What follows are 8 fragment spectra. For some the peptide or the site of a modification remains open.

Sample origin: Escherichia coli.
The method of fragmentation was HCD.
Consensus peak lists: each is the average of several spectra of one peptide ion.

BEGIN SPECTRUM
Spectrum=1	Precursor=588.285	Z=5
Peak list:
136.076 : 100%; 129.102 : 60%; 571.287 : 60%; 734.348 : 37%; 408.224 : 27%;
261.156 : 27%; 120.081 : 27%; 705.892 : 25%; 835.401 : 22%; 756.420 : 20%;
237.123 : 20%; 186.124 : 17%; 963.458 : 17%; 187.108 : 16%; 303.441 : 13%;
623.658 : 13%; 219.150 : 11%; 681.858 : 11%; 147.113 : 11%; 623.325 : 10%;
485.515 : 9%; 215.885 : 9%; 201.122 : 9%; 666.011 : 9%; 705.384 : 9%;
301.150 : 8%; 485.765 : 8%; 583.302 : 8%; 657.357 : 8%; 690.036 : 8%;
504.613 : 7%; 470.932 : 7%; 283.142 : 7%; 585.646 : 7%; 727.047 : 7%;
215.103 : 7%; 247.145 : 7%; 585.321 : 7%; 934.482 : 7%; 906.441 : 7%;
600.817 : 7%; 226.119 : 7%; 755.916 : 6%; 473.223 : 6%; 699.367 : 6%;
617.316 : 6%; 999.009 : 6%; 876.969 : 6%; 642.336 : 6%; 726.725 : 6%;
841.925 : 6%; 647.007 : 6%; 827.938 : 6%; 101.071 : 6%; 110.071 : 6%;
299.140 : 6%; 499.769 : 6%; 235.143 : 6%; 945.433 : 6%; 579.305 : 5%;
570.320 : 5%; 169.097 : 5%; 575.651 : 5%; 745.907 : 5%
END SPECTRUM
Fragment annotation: 147.113 y1; 261.156 y2; 408.224 y3; 571.287 y4; 734.348 y5; 835.401 y6; 906.441 y7; 963.458 y8; 186.124 b2; 301.150 b3; 129.102 y1-18; 473.223 y8-18^2; 169.097 b2-17; 283.142 b3-18; 187.108 internal DV-28; 215.103 internal DV; 101.071 immonium Q; 120.081 immonium F; 136.076 immonium Y
Shortlist: {"GKDLGAWGDQDLVEYIDVGATYYFNK": "90%"}

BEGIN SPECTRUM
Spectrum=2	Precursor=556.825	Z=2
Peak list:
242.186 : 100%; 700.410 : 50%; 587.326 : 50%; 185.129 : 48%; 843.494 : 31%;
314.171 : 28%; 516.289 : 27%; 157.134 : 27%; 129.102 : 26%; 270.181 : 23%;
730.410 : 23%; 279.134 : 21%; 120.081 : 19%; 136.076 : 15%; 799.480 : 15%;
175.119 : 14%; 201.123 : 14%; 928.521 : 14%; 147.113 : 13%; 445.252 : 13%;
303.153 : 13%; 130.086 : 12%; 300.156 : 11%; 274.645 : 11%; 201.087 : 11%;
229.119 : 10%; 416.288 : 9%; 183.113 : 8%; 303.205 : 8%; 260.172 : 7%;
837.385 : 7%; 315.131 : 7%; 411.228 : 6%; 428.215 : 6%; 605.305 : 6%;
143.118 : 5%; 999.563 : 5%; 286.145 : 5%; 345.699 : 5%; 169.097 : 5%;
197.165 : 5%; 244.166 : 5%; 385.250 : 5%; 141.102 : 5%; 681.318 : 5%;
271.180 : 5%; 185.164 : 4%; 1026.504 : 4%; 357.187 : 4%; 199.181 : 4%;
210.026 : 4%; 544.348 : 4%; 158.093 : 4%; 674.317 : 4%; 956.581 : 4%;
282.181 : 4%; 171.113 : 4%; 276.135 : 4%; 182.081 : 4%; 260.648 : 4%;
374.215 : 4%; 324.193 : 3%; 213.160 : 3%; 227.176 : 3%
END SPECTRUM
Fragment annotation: 175.119 y1; 374.215 y3; 445.252 y4; 516.289 y5; 587.326 y6; 700.410 y7; 799.480 y8; 928.521 y9; 999.563 y10; 185.129 b2; 314.171 b3; 158.093 y1-17; 357.187 y3-17; 157.134 a2; 300.156 internal AEV
Shortlist: {"LAEVLAAAN(+14.02)AR": "99%"}

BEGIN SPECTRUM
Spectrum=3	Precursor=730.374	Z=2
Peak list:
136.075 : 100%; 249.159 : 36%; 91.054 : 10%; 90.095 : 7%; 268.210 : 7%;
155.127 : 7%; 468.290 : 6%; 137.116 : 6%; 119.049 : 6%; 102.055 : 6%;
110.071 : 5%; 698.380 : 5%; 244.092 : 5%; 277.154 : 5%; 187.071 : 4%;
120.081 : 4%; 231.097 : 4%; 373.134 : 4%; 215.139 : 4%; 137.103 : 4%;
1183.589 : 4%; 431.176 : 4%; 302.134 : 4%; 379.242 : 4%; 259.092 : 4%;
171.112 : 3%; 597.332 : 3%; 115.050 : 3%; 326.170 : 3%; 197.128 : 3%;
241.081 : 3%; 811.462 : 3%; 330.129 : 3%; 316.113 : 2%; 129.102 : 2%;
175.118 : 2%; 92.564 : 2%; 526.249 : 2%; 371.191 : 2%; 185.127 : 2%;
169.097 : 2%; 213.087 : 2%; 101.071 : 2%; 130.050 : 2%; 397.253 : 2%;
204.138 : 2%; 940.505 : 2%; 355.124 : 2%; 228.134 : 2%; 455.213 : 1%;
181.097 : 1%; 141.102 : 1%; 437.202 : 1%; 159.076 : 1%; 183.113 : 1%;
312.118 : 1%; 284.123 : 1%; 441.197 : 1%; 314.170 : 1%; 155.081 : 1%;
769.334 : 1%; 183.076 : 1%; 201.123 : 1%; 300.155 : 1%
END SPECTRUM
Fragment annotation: 155.127 y1; 268.210 y2; 397.253 y3; 468.290 y4; 597.332 y5; 698.380 y6; 811.462 y7; 940.505 y8; 1183.589 y11; 277.154 b2; 137.116 y1-18; 379.242 y3-18; 249.159 a2; 115.050 internal GG; 159.076 internal GE-28; 171.112 internal LG; 187.071 internal GE; 197.128 internal LT-18; 213.087 internal TE-18; 215.139 internal LT; 228.134 internal LGG; 231.097 internal TE; 241.081 internal EE-18; 244.092 internal GGE; 259.092 internal EE; 284.123 internal TEA-18; 302.134 internal TEA; 312.118 internal EAE-18; 314.170 internal AEI; 316.113 internal GEE; 330.129 internal EAE; 373.134 internal GGEE; 431.176 internal TEAE; 102.055 immonium E; 136.075 immonium Y
Shortlist: {"YLGGEELTEAEIK(+8.01)": "99%"}

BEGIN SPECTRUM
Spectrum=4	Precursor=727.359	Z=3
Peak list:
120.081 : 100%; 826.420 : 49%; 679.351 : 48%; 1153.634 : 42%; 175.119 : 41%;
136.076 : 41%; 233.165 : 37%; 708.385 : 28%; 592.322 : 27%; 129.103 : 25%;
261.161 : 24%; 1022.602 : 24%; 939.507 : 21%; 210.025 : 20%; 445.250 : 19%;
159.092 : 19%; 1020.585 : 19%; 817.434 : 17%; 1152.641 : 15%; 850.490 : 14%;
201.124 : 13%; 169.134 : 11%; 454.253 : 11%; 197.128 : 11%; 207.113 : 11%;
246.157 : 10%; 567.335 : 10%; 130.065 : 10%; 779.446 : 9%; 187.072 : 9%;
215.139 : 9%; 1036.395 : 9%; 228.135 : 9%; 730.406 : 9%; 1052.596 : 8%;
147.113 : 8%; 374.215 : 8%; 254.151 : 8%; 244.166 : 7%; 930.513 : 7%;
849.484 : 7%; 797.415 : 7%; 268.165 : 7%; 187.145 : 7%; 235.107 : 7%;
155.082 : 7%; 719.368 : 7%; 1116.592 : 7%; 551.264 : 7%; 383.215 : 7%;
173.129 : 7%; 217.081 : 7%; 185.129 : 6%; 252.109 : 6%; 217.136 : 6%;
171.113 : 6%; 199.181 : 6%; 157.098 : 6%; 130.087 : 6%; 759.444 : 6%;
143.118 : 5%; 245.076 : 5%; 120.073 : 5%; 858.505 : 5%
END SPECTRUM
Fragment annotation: 175.119 y1; 246.157 y2; 374.215 y3; 445.250 y4; 592.322 y5; 679.351 y6; 826.420 y7; 939.507 y8; 1052.596 y9; 1153.634 y10; 120.081 immonium F
Shortlist: {"(+226.08)-EGINC(+57.02)NLTLLFSFAQAR": "99%"}

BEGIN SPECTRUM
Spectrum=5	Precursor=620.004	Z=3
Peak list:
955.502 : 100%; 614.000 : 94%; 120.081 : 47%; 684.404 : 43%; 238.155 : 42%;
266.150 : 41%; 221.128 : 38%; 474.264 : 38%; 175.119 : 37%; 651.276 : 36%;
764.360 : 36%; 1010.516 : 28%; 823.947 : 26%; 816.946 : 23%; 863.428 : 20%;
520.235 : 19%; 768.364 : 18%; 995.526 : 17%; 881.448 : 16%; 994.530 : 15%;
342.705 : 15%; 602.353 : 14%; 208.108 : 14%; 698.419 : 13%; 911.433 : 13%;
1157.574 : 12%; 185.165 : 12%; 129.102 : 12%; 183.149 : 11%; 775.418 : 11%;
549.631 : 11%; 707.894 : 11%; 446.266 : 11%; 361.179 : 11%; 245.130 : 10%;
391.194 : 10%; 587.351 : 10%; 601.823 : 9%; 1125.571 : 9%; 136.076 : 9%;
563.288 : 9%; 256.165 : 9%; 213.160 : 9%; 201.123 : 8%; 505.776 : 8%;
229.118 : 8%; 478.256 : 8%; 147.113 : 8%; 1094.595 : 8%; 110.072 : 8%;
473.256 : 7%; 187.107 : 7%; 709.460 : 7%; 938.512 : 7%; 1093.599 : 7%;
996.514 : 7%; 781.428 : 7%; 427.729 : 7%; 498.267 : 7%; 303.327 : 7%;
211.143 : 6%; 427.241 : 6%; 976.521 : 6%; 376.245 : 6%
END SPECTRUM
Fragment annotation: 175.119 y1; 361.179 y3; 474.264 y4; 587.351 y5; 684.404 y6; 342.705 y6^2; 707.894 y12^2; 781.428 y13^2; 816.946 y14^2; 208.108 b2-18; 911.433 b8-17; 1157.574 b10-17; 614.000 precursor-18^3; 120.081 immonium F
Shortlist: {"QPAFVNRDVFPIIADR": "99%"}

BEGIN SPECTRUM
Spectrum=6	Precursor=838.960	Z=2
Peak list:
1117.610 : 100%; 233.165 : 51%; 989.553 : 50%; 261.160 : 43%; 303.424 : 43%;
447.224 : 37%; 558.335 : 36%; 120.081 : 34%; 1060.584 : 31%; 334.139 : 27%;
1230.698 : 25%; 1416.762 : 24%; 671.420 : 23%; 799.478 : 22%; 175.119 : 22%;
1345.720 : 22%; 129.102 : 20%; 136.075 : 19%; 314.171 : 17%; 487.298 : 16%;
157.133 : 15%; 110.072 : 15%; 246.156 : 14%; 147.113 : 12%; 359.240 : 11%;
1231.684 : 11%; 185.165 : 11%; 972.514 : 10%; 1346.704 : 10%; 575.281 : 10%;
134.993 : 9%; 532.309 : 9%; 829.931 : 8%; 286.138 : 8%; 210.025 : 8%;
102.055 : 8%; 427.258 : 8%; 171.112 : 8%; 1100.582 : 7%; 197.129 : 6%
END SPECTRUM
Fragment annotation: 175.119 y1; 246.156 y2; 359.240 y3; 487.298 y4; 558.335 y5; 671.420 y6; 799.478 y7; 989.553 y8; 1060.584 y9; 1117.610 y10; 1230.698 y11; 1345.720 y12; 1416.762 y13; 261.160 b2; 447.224 b4; 1100.582 y10-17; 233.165 a2; 171.112 internal LG; 286.138 internal DLG; 334.139 internal FAD; 120.081 immonium F; 1231.684 y11 M+1; 1346.704 y12 M+1
Shortlist: {"IFADLGAW(+3.99)QIAQLAR": "99%"}

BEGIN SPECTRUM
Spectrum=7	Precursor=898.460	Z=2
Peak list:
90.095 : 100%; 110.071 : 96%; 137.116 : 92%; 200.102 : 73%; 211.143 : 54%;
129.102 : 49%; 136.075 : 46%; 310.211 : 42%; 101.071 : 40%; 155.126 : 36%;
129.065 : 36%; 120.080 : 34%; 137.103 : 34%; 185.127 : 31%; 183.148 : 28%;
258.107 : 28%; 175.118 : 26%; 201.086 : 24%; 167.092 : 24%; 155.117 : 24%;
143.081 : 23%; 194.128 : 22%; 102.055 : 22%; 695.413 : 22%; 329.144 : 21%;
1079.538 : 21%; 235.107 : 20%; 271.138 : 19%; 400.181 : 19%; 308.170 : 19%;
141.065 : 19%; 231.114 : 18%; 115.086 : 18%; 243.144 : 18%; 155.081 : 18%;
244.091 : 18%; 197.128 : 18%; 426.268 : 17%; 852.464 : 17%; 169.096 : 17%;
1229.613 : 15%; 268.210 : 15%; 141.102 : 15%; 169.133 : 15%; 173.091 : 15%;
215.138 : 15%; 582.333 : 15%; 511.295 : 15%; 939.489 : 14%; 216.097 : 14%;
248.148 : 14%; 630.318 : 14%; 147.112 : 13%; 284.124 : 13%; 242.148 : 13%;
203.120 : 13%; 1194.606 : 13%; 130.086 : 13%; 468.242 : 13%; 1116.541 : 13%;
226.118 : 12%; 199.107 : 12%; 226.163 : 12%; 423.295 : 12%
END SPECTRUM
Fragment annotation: 185.127 y1; 426.268 y3; 1229.613 y10; 231.114 b2; 203.120 a2; 101.071 immonium Q; 102.055 immonium E; 120.080 immonium F
Shortlist: {"VMAEK(+8.01)LEFNGQDLQR(+10.01)": "90%"}

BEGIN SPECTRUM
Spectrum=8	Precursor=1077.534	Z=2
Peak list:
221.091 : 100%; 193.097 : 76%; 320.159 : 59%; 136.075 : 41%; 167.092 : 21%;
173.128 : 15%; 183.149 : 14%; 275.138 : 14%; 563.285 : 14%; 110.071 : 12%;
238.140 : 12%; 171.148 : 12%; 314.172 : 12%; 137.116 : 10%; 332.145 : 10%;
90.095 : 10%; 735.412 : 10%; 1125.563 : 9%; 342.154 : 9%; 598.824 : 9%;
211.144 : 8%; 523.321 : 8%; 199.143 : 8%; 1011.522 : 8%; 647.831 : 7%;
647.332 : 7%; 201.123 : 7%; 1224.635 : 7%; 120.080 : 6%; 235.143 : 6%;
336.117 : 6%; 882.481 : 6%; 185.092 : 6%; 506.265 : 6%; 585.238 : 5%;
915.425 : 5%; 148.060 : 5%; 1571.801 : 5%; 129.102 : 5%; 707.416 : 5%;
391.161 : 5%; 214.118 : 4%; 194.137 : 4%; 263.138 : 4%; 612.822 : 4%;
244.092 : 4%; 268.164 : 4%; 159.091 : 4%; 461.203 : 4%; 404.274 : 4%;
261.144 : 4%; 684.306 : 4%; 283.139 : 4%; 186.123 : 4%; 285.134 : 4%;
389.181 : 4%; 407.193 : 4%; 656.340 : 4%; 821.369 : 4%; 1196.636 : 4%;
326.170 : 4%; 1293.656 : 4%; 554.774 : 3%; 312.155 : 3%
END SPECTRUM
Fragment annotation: 148.060 y1; 261.144 y2; 221.091 b2; 320.159 b3; 193.097 a2; 171.148 internal VV-28; 173.128 internal SI-28; 183.149 internal PL-28; 186.123 internal NV-28; 199.143 internal VV; 201.123 internal SI; 211.144 internal PL; 214.118 internal NV; 235.143 internal YV-28; 244.092 internal EN; 263.138 internal YV; 268.164 internal PLG; 285.134 internal HF; 312.155 internal VDP; 314.172 internal VVD; 326.170 internal DPL; 332.145 internal H(+57.02)H; 391.161 internal FEN; 110.071 immonium H; 120.080 immonium F; 136.075 immonium Y
Shortlist: {"GYVVDPLGK(+57.02)H(+57.02)HFENVSIE": "15%", "GYVVDPLGK(+57.02)HH(+57.02)FENVSIE": "15%", "GYVVDPLGKH(+57.02)H(+57.02)FENVSIE": "15%"}
These differ only in where the modification sits.